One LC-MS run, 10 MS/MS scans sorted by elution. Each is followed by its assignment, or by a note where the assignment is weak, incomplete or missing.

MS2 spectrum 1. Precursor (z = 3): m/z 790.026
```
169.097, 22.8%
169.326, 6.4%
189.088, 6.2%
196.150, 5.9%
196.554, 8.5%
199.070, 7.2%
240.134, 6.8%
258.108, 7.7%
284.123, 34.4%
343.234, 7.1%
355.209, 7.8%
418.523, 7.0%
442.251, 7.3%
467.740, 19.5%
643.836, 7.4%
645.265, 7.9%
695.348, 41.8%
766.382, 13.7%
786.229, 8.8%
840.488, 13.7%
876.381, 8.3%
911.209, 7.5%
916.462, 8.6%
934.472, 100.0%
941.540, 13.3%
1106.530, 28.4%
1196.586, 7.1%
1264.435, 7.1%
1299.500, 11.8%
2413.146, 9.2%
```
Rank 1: QSETGGTQENDSTVPAAPQDAHK - 60%
Measured neutral mass: 2367.056 Da
Peak labels: 934.47 y9, 695.35 y6, 169.10 internal-PA, 467.74 y9^2, 766.38 y7, 916.46 y9-H2O, 355.21 y3, 258.11 internal-QE, 199.07 b2-NH3, 240.13 internal-PAA, 189.09 internal-ST

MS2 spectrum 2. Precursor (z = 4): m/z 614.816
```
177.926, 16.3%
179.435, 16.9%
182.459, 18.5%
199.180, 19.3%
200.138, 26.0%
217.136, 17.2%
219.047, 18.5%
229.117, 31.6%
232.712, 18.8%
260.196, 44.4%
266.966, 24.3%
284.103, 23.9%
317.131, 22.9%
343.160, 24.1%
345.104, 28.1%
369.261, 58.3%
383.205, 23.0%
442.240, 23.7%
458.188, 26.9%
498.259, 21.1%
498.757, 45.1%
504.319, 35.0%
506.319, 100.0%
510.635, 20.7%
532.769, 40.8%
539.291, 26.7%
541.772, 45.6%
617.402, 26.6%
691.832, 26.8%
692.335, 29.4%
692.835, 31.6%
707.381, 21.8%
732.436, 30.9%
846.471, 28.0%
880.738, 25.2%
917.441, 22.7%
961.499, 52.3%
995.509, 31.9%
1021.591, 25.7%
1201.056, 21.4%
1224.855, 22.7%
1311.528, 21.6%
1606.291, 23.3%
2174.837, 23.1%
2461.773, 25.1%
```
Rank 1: VIRHPN[+0.9840]YNSWNIDNDIMLIK - 55%; or VIRHPNYN[+0.9840]SWNIDNDIMLIK - 45%
Measured neutral mass: 2455.235 Da
Peak labels under the best match: 506.32 b4, 369.26 b3, 961.50 y8, 541.77 b9^2, 260.20 y2, 532.77 b9-H2O^2, 504.32 y4, 995.51 b8, 229.12 internal-ID, 692.84 b11^2 iso2, 732.44 y6, 692.34 b11^2 iso1, 345.10 internal-DND, 846.47 y7, 458.19 internal-IDND, 691.83 b11^2, 617.40 y5, 343.16 internal-NID, 498.26 b8^2

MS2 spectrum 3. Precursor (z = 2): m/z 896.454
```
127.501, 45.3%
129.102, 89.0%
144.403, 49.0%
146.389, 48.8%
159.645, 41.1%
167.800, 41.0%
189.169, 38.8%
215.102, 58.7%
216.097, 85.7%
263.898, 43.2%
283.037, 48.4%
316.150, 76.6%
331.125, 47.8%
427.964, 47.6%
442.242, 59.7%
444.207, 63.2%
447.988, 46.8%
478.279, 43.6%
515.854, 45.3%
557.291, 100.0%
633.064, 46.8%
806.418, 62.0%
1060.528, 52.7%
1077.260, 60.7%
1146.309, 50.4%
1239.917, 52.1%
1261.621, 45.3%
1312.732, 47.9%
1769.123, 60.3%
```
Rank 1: NTDILKPDYLATVDVD - 75%
Measured neutral mass: 1790.893 Da
Peak labels: 557.29 b5, 216.10 b2, 316.15 internal-TVD, 444.21 b4, 215.10 y2-H2O, 1060.53 b9, 331.13 b3

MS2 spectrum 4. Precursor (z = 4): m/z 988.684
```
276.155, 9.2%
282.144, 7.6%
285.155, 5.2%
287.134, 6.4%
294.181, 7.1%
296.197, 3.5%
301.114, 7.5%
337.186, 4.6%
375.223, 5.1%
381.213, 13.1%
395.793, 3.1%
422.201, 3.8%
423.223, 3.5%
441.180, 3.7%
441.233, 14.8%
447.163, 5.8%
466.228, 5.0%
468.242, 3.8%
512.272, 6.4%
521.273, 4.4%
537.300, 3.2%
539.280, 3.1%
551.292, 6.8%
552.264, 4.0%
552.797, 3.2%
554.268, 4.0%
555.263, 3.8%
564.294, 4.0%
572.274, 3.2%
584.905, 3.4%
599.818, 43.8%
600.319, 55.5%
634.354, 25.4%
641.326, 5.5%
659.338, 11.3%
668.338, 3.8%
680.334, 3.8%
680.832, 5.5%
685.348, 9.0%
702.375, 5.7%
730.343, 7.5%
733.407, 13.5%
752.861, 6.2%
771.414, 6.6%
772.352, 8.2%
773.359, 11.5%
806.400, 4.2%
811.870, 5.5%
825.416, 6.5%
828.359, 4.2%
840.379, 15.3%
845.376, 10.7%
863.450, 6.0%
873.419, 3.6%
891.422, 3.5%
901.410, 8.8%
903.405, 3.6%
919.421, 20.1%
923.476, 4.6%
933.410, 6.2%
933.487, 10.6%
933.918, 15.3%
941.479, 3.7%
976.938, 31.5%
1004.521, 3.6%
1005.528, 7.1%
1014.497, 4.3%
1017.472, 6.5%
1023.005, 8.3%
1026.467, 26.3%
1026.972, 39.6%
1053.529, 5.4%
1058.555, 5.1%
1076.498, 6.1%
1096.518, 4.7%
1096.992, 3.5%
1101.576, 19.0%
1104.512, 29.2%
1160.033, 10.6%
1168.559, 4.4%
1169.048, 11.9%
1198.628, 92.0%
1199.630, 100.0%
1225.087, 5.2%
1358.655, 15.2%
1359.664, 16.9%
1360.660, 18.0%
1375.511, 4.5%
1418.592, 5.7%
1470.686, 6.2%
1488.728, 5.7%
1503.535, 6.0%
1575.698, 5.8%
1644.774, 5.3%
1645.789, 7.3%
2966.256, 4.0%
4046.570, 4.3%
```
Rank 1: SC[+57.0215]QGDSGGPVVC[+57.0215]NGQLQGVVSWGYGC[+57.0215]AERDHPGVYAK - 90%
Bond coverage: 14 of 36; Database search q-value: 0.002; Measured neutral mass: 3950.707 Da
Peak labels: 1026.97 y18^2 iso1, 976.94 y17^2, 1104.51 y20^2, 1026.47 y18^2, 634.35 y6, 840.38 y15^2, 381.21 y3, 1160.03 y21-NH3^2, 730.34 y13^2, 771.41 y7, 1017.47 y18-H2O^2, 933.41 y16^2, 811.87 y14^2, 1225.09 y22^2, 1375.51 b14, 1168.56 y21^2, 537.30 y5

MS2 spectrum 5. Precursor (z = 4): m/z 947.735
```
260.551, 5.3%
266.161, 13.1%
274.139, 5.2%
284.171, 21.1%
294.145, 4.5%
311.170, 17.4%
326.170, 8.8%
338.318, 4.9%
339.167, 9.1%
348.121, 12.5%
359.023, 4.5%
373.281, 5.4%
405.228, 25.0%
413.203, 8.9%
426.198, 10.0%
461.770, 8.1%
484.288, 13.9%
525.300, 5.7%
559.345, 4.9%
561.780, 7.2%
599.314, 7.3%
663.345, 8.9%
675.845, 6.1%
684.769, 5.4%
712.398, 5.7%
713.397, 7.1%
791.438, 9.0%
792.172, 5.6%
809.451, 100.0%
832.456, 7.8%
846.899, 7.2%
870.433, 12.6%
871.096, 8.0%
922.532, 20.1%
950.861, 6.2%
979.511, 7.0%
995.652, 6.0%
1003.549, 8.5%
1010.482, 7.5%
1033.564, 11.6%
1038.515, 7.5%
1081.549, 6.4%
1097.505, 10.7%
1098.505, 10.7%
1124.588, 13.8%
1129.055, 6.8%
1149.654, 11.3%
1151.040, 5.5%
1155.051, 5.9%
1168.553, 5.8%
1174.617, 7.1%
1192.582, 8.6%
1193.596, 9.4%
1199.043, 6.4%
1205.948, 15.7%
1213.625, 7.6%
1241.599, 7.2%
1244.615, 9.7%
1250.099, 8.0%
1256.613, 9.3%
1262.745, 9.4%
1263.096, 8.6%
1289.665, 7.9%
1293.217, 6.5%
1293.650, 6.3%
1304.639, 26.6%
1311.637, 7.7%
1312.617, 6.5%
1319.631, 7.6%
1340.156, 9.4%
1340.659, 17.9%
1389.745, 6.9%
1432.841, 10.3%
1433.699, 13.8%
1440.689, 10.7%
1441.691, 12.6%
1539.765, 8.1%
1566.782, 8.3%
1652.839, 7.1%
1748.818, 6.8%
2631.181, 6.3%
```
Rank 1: TATEEEVLHSITEVNENSSFHGLIVQLPLDSIHK at M+1 - 85%
Bond coverage: 15 of 33; From protein: C-1-tetrahydrofolate synthase, cytoplasmic (MTHFD1, A0A671XDP8); Measured neutral mass: 3786.911 Da (M+1 peak)
Peak labels: 809.45 y7, 405.23 y7^2, 284.17 y2, 922.53 y8, 484.29 y4, 1124.59 y20^2, 266.16 y2-H2O, 1441.69 b13 iso1, 1033.56 y9-NH3, 1149.65 y10, 1440.69 b13, 1098.51 b10 iso1, 1097.51 b10, 1432.84 y13, 1193.60 b11-H2O iso1, 1262.75 y11, 791.44 y7-H2O, 413.20 internal-PLDS, 663.35 internal-PLDSIH, 326.17 internal-PLD, 1192.58 b11-H2O, 1263.10 b23^2, 1539.77 b14, 461.77 y8^2, 1311.64 b12, 1319.63 b24^2, 1010.48 b9, 599.31 y5, 713.40 y6 iso1, 712.40 y6, 274.14 b3

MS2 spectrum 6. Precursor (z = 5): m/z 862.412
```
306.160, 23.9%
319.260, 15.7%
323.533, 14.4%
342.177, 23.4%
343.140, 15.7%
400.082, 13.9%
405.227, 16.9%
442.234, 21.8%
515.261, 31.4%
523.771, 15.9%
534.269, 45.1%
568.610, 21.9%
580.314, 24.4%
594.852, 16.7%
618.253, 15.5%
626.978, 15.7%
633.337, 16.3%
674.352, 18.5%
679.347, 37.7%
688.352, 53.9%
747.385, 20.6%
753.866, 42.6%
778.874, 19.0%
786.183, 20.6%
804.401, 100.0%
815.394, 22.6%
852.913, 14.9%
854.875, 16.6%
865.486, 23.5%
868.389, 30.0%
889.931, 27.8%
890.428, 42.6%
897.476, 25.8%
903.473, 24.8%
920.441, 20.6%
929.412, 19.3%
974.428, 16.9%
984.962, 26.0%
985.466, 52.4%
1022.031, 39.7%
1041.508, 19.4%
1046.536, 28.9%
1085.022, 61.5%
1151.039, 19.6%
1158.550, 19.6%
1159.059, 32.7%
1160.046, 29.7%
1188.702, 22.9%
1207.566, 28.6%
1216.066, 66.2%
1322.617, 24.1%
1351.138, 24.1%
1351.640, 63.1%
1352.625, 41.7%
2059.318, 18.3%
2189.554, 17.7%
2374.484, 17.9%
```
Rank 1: DHNKPINQVLSEMTGGGVDFSLECVGNVEVM[+15.9949]RSALESCVK - 90%
Bond coverage: 13 of 39; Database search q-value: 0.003; From protein: Alcohol dehydrogenase 1 (LOC115566466, A0A671WN04); Measured neutral mass: 4307.024 Da
Peak labels: 804.40 b14^2, 1216.07 y22^2, 1351.64 y26^2 iso1, 1085.02 y20^2, 688.35 b12^2, 985.47 y18^2 iso1, 890.43 b17^2 iso1, 753.87 b13^2, 679.35 b12-H2O^2, 1159.06 y21^2 iso1, 515.26 b9-NH3^2, 1046.54 b9, 1207.57 y22-NH3^2, 889.93 b17^2, 984.96 y18^2, 580.31 b10^2, 1351.14 y26^2, 1322.62 y25^2, 342.18 internal-NQV, 920.44 y17^2, 1158.55 y21^2, 1041.51 y19^2, 523.77 b9^2, 852.91 b16-NH3^2

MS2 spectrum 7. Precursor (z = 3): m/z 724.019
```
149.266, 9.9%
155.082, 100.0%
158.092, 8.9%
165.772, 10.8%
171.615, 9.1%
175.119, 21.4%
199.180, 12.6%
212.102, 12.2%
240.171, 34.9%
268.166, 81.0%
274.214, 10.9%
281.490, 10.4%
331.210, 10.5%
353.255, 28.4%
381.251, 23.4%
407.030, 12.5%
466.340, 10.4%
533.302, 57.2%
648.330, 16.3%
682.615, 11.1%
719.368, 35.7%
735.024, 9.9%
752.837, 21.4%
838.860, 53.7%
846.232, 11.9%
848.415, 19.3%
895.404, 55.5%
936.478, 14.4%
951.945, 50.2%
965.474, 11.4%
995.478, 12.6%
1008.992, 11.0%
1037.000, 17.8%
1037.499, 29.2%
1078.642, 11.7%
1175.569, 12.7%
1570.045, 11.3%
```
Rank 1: PGILLGDEFPNFEADTTVGR and a sodium ion in place of a proton (+21.982 Da), position not fixed by the fragments - 90%
From protein: Peroxiredoxin-6 (prdx6, A0A671V7L5); Measured neutral mass: 2169.035 Da
Peak labels: 155.08 b2, 268.17 b3, 533.30 y5, 895.40 y16^2, 838.86 y15^2, 951.95 y17^2, 719.37 y7, 240.17 a3, 1037.50 y19^2 iso1, 353.26 a4, 381.25 b4, 175.12 y1, 752.84 y13^2, 848.42 y8, 1037.00 y19^2, 648.33 y6, 1175.57 b11, 995.48 y9, 212.10 internal-PN, 331.21 y3, 158.09 y1-NH3

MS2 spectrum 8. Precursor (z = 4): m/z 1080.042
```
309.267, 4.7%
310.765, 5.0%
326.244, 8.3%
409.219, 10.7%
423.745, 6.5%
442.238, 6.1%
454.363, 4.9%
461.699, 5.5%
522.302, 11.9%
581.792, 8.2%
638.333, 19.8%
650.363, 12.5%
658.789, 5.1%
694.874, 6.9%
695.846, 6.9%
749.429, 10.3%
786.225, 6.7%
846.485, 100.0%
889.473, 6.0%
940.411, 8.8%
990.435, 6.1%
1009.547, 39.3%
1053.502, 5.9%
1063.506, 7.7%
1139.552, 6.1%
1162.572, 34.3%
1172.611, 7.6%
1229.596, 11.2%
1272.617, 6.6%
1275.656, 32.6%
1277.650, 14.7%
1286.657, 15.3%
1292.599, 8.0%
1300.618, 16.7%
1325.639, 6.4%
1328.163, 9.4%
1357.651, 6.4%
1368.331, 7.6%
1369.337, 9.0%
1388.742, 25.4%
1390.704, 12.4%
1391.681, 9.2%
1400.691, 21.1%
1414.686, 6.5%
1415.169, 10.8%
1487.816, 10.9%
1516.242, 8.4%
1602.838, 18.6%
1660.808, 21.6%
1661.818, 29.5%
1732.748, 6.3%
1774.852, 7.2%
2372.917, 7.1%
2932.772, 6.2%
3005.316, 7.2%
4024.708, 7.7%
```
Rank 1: LVLEYDRTGDLLVDLGSDQTSLHNPYNGGYYPVQLSFR at M+2 - 99%
Bond coverage: 20 of 37; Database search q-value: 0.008; From protein: Urocanate hydratase (UROC1, A0A671W113); Measured neutral mass: 4316.139 Da (M+2 peak)
Peak labels: 846.49 y7, 1009.55 y8, 1162.57 b10, 1275.66 b11, 1661.82 y14 iso1, 1388.74 b12, 1660.81 y14, 1400.69 y12, 638.33 b11^2, 1602.84 b14, 1300.62 y23^2, 1286.66 y11, 650.36 y5, 522.30 y4, 1487.82 b13, 409.22 y3, 749.43 y6, 1328.16 b24^2, 326.24 b3, 581.79 b10^2, 1368.33 y36^3, 1172.61 y9, 1774.85 y15, 694.87 b12^2, 423.75 y7^2, 889.47 b7

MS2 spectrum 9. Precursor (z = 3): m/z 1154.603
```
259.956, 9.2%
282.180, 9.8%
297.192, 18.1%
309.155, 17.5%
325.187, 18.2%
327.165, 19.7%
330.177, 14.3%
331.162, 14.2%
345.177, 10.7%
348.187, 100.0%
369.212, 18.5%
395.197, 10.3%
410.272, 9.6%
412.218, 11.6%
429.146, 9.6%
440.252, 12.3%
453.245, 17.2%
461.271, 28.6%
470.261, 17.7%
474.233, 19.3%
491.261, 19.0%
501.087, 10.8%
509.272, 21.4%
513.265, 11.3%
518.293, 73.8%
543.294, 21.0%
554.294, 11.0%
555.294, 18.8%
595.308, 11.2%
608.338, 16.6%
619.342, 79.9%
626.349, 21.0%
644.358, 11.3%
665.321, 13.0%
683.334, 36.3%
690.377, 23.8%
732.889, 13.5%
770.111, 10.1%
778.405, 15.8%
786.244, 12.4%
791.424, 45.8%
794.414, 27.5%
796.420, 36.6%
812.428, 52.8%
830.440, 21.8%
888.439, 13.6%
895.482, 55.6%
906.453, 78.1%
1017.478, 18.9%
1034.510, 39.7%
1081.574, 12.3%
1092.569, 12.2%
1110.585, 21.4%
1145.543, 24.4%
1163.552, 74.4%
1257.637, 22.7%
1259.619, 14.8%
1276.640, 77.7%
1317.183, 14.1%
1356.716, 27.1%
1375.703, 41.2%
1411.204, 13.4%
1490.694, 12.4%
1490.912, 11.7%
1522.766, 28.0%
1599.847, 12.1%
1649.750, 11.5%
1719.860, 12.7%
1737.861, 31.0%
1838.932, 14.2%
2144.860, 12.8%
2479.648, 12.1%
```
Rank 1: GVTSVSLWPGAVQTELVSQFVLEQDTATGINSK - 75%
Measured neutral mass: 3460.787 Da
Peak labels: 348.19 y3, 619.34 y6, 906.45 y9, 1276.64 y12, 1163.55 y11, 518.29 y5, 812.43 b8-H2O, 791.42 y8, 1375.70 y13, 1034.51 y10, 1737.86 y16, 461.27 y4, 1522.77 y14, 1145.54 y11-H2O, 690.38 y7, 830.44 b8, 626.35 b7-H2O, 327.17 b4-H2O, 1017.48 y10-NH3, 325.19 internal-PGAV, 470.26 internal-VLEQ, 453.25 internal-PGAVQ, 1259.62 y12-NH3, 330.18 y3-H2O, 331.16 y3-NH3, 888.44 y9-H2O, 1719.86 y16-H2O, 644.36 b7, 513.27 b6-H2O, 554.29 internal-PGAVQT, 345.18 b4

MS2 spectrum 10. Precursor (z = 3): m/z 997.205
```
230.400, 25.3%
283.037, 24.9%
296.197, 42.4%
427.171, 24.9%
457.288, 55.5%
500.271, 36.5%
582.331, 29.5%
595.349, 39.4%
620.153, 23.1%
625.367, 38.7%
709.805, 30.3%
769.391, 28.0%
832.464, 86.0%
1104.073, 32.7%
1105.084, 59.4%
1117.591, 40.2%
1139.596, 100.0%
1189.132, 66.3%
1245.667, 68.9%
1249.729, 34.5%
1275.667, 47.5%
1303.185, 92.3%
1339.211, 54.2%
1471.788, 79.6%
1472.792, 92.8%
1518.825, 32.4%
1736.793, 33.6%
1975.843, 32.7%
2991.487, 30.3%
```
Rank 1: ISLADLVAIVEIMQPVGTGLDVFEGRPK with a sodium ion in place of a proton (+21.982 Da); the site is not settled - 40%
Measured neutral mass: 2988.593 Da
Peak labels: 1139.60 y21^2, 1472.79 y14 iso1, 1303.19 y24^2, 832.46 y7, 1471.79 y14, 1245.67 y23^2, 1189.13 y22^2, 457.29 y4, 1275.67 y12, 296.20 b3-H2O, 1117.59 y10, 595.35 b6-H2O, 500.27 b5, 1104.07 y20^2, 1518.83 b14

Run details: Sample species: Sparus aurata. Protein digestion was performed with trypsin. Which instrument? Q Exactive.